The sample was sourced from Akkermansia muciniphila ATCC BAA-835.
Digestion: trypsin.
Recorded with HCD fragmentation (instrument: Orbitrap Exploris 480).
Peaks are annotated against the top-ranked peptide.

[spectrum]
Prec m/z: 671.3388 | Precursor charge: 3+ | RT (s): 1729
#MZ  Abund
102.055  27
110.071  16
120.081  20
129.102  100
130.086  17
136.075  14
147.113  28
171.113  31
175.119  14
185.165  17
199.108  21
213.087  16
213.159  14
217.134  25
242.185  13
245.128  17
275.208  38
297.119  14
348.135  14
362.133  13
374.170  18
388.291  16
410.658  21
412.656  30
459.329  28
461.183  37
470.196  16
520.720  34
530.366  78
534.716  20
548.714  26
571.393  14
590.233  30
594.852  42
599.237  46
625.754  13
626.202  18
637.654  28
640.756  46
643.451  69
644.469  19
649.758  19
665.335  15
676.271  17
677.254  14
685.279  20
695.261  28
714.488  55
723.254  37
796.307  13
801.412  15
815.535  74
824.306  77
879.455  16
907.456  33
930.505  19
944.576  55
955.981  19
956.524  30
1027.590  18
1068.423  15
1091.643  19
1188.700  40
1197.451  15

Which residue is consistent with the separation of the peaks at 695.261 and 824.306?
Difference 129.045, in line with glutamate (E) (residue mass 129.043).

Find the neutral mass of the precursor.
2010.995 Da, calculated as (m/z − 1.00728) × 3.

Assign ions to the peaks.
147.113  y1
275.208  y2
388.291  y3
459.329  y4
530.366  y5
643.451  y6
714.488  y7
815.535  y8
944.576  y9
1091.643  y10
1188.700  y11
594.852  y11²⁺
907.456  y16²⁺
955.981  y17²⁺
637.654  y17³⁺
199.108  b2
695.261  b6
348.135  b6²⁺
824.306  b7
412.656  b7²⁺
461.183  b8²⁺
1068.423  b9
534.716  b9²⁺
599.237  b10²⁺
649.758  b11²⁺
685.279  b12²⁺
129.102  y1-H2O
130.086  y1-NH3
677.254  b6-H2O
590.233  b10-H2O²⁺
640.756  b11-H2O²⁺
676.271  b12-H2O²⁺
171.113  a2
796.307  a7
665.335  precursor-H2O³⁺
213.087  internal PD
217.134  internal PF-CO
242.185  internal IK
245.128  internal PF
374.170  internal EPF
723.254  internal PDEDHE
102.055  Imm-E
110.071  Imm-H
120.081  Imm-F

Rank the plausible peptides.
TPDEDHEPFETAIAAIKK (99%)